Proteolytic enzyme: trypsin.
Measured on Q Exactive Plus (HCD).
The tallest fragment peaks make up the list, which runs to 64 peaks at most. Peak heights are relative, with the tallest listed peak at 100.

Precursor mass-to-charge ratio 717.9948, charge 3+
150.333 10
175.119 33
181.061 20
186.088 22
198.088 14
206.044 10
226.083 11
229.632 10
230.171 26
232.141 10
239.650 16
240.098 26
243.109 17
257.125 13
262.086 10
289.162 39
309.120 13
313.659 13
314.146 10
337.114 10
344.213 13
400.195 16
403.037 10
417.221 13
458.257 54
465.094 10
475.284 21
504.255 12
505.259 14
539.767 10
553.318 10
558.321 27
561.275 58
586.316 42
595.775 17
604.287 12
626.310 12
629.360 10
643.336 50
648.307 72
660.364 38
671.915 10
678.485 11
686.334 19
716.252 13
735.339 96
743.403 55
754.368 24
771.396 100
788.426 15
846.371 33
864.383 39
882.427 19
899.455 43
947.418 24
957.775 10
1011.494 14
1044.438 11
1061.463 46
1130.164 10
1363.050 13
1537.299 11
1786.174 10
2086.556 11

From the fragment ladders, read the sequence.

At charge 3+, a precursor m/z of 717.9948 gives a neutral mass of 2150.963 Da.

Beginning at water plus a proton (19.018), read the y ions from the C-terminus:
y1 175.119: +156.101 = R
y2 232.141: +57.022 = G
y3 289.162: +57.021 = G
y4 417.221: +128.059 = Q
y5 504.255: +87.034 = S
y6 561.275: +57.020 = G
y7 648.307: +87.032 = S
y8 735.339: +87.032 = S
y9 864.383: +129.044 = E
Step from the final y ion to the whole peptide (MH+): 1287.59 = residues not identified by this step

The b series goes from the N-terminus, and its starting value is a proton (1.007):
b1 344.213: +343.206 = N with the terminal +229.16
b2 458.257: +114.044 = N
b3 586.316: +128.059 = Q
b4 643.336: +57.020 = G
b5 771.396: +128.060 = Q
b6 899.455: +128.059 = Q

Given the precursor mass, the b ion at 899.455 and the y ion at 864.383 break bonds that are 389.14 apart: residues not identified by this step

Putting the steps together: (+229.16)-NNQGQQ{389.14}ESSGSQGGR. This is not a full sequence.

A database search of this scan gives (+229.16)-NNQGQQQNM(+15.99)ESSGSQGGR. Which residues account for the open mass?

The gap of 389.14 is QNM(+15.99), calculated 389.137.
Peptide mass: 2150.956 Da (calculated).

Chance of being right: 99%
Fragment assignments: y1 (175.119); int QG (186.088); tag ion (230.171); y2 (232.141); int NQ (243.109); int QQ (257.125); int NM(+15.99) (262.086); y3 (289.162); int QGQ (314.146); b1 (344.213); y4-NH3 (400.195); y4 (417.221); b2 (458.257); y5 (504.255); a3 (558.321); y6 (561.275); b3 (586.316); b4-NH3 (626.310); b4 (643.336); y7 (648.307); y8 (735.339); a5 (743.403); b5-NH3 (754.368); b5 (771.396); y9-H2O (846.371); y9 (864.383); b6-NH3 (882.427); b6 (899.455); y10-CH4SO (947.418); y11-CH4SO (1061.463)